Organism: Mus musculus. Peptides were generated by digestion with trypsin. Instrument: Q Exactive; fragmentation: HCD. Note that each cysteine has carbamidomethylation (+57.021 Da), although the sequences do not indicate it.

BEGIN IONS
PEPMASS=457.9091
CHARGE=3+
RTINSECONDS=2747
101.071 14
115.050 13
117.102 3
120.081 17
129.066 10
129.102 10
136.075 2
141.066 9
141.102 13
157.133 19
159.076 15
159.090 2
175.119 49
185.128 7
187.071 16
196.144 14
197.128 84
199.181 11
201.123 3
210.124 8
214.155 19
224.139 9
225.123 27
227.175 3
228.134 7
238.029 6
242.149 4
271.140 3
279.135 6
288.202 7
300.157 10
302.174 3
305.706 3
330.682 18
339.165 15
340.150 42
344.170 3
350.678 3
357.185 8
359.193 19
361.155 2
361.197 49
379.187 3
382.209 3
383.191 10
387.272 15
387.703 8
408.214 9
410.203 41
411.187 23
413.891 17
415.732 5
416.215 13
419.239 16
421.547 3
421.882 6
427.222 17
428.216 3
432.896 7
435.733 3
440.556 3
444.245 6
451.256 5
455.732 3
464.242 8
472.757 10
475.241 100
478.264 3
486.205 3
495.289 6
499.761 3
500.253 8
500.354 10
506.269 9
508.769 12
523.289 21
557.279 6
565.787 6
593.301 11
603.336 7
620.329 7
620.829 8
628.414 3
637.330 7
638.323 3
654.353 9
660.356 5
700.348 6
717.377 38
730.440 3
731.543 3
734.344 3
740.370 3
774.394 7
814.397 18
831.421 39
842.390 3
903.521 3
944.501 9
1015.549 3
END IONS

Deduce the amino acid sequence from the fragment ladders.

Precursor record: m/z 457.9091 | charge 3+ | neutral mass 1370.705 Da.

y fragments, read from the C-terminus, starting with one water and one proton (19.018):
y1 175.119: +156.101 = R
y2 361.197: +186.078 = W
y3 475.241: +114.044 = N
y? 717.377: +242.136 = possibly E + L/I, or K + N (order not shown)
y? 831.421: +114.044 = N
y? 944.501: +113.080 = L/I
y? 1015.549: +71.048 = A
The gap from the last y ion to the whole peptide (MH+) is 356.16, which corresponds to a stretch that the mass alone does not identify

b ladder from the N-terminus, baseline proton = 1.007:
b2 242.149: +241.142 = possibly L/I + Q (order not shown)
b? 428.216: +186.067 = possibly W, or A + D, or E + G (order not shown)

Across the two ladders, b 242.149 to the complement of y 1015.549: 115.02 = D

So far the sequence reads [gap 241.142]DALN[gap 242.136]NWR, with masses in place of the unread parts. Read L as L or I.

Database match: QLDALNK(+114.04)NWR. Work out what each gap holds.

241.142 Da is QL, whose residues add up to 241.143.
242.136 Da is K(+114.04), whose residues add up to 242.138.
The whole peptide comes to 1370.705 Da, against 1370.705 measured.

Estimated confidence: almost certain
Fragment annotation: y1+ at 175.119, y2+ at 361.197, y3+ at 475.241, y4+ at 717.377, y4++ at 359.193, y5+ at 831.421, y5++ at 416.215, y6+ at 944.501, y6++ at 472.757, y7+ at 1015.549, y8++ at 565.787, b2+ at 242.149, b4+ at 428.216, b8++ at 506.269, y2-NH3+ at 344.170, y4-NH3+ at 700.348, y4-NH3++ at 350.678, y5-NH3+ at 814.397, y6-NH3++ at 464.242, y7-NH3++ at 499.761, y8-NH3++ at 557.279, b2-H2O+ at 224.139, b2-NH3+ at 225.123, b3-H2O+ at 339.165, b3-NH3+ at 340.150, b4-H2O+ at 410.203, b4-NH3+ at 411.187, b5-H2O+ at 523.289, b6-H2O+ at 637.330, a1+ at 101.071, a2+ at 214.155, internal-AL-CO at 157.133, internal-DA-CO at 159.076, internal-AL at 185.128, internal-DA at 187.071, internal-LN at 228.134, internal-LDA at 300.157, internal-NK(+114.04) at 357.185, immonium W at 159.090